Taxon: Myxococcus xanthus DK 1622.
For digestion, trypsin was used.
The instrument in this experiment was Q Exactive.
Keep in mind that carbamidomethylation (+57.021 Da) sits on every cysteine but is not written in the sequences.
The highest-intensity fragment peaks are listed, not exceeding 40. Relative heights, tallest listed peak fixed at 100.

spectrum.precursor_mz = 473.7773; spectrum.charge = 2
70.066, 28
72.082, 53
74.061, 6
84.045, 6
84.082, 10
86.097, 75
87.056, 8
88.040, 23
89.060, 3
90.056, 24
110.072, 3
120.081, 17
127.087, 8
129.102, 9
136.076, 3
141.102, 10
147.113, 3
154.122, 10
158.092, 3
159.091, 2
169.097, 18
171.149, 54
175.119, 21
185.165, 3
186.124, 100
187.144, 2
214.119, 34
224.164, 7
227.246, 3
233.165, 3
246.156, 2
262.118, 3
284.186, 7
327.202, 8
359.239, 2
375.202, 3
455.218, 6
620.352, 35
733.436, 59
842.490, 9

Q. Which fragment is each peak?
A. Imm-V at 72.082; Imm-L/I at 86.097; a1 at 87.056; Imm-F at 120.081; y1-NH3 at 158.092; y1 at 175.119; a2 at 186.124; b2 at 214.119; y2 at 246.156; int. FN at 262.118; b3 at 327.202; y3 at 359.239; int. LFN at 375.202; y5 at 620.352; y6 at 733.436

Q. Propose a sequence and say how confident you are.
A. NVLFNIAR [99%]

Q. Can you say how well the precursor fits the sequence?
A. Using the theoretical m/z of 473.7771, one obtains an error of +0.5 ppm.

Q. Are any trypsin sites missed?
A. There are none.

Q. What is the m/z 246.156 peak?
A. The m/z 246.156 peak is y2, meaning the last 2 residues (AR), charge 1+.

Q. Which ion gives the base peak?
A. The m/z 186.124 peak is a2, meaning the first 2 residues (NV), charge 1+, minus CO.